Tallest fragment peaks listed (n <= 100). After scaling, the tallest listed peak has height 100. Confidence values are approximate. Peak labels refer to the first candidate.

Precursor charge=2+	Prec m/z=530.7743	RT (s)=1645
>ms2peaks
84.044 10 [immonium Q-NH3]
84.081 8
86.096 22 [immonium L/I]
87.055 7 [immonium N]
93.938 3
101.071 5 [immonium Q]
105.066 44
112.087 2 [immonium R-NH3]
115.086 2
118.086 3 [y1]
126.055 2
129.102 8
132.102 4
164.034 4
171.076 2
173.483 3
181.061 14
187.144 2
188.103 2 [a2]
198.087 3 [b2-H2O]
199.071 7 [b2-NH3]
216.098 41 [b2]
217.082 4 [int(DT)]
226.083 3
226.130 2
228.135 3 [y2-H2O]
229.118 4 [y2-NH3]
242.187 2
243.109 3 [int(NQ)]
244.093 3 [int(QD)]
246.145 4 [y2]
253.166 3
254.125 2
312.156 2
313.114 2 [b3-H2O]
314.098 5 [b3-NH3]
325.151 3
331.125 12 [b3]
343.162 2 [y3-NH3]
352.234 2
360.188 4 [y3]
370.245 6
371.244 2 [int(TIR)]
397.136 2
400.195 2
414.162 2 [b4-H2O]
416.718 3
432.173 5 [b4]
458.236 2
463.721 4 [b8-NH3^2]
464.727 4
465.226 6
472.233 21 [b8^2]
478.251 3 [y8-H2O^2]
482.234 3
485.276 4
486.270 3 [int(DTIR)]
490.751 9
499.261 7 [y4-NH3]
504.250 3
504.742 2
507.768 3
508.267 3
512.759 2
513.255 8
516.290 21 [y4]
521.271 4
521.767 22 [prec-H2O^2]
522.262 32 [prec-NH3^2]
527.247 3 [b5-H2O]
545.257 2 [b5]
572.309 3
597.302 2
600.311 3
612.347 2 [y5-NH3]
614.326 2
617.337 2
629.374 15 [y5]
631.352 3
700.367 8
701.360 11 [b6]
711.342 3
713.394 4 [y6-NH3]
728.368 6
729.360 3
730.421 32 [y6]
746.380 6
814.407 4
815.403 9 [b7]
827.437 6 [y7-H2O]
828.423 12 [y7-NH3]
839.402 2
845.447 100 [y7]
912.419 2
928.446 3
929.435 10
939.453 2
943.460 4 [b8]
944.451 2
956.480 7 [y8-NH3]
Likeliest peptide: SQDTIRNQV (almost certain, 99%)
Modified residues: none | Chemical formula: C42H73N15O17 | Monoisotopic mass: 1059.5309 Da | Precursor mass error: +3.0 ppm | Bonds covered: 7 of 8 | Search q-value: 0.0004 | Protein's organism: Homo sapiens
Likely also present: KLQDSQNNL, 2+, precursor 530.28. Ions: y1 132.102, b2 242.187, b3 370.245, b4 485.276, b6 700.367, b7 814.407, b8 928.446

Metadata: The sample was sourced from Homo sapiens. Experimental condition: run type: fraction series; strain: SK-N-MC expressing HLA-A*02:01; material: cells; health: Ewing sarcoma; treatment: interferon gamma; dose: 100 IU/mL; time: 24 h; extract: HLA class I peptides (bb7.2 immunoprecipitation); fraction: 10. The peptides were measured without protease digestion. Mass spectrometer Orbitrap Fusion, fragmentation HCD.